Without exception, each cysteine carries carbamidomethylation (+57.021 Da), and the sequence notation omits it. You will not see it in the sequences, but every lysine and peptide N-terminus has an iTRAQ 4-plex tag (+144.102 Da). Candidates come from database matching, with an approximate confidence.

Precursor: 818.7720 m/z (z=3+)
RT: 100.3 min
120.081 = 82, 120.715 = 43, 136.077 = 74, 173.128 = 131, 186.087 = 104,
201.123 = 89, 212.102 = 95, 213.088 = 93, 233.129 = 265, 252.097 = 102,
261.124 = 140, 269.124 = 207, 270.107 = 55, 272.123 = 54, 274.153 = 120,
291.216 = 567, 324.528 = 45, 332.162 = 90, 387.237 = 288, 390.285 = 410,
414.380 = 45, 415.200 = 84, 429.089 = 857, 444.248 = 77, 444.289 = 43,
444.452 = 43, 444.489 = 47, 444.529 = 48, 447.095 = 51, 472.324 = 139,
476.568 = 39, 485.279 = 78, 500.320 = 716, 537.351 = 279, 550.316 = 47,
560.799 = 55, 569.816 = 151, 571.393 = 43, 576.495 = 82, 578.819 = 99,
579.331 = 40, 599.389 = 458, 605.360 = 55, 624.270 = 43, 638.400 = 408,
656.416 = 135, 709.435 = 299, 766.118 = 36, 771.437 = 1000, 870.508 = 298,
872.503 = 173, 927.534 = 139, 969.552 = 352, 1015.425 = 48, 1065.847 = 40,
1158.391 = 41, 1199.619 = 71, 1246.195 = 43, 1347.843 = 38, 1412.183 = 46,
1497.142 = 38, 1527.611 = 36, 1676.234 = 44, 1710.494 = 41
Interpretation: EILVGDVGQTVDDPYATFVK
Reliability: 99%
Alternative assignments: -
PTMs: only the fixed ones
Bonds covered: 16 of 19
Protein: Cofilin-1 (CFL1, P23528)
Protein's organism: Homo sapiens
Order not fixed by the main ion series: Q9-V11
Fragment assignments:
mz,ion
120.081,F immonium
136.077,Y immonium
173.128,internal-TV-CO
186.087,internal-GQ
201.123,internal-TV
213.088,internal-DP
233.129,internal-PY-CO
261.124,internal-PY
272.123,internal-VGD
274.153,b1+
291.216,y1+
332.162,internal-PYA
387.237,b2+
390.285,y2+
472.324,a3+
485.279,y7++
500.320,b3+
537.351,y3+
571.393,a4+
599.389,b4+
638.400,y4+
656.416,b5+
709.435,y5+
771.437,b6+
870.508,b7+
872.503,y6+
927.534,b8+
969.552,y7+
1199.619,y9+

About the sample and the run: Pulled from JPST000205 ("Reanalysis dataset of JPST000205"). The sample was taken from Homo sapiens. Quantitative proteomics comparing a metastatic clone of the colorectal cancer cell line HCT116 with its non-metastatic parent clone. Samples were iTRAQ 4-plex labelled (metastatic: 116/117. Sample conditions: strain: HCT116; material: cells; health: colorectal cancer; itraq mix: metastatic clone (116, 117) vs non-metastatic parent clone (114, 115). The protease used was trypsin. The data come from LTQ Orbitrap Velos.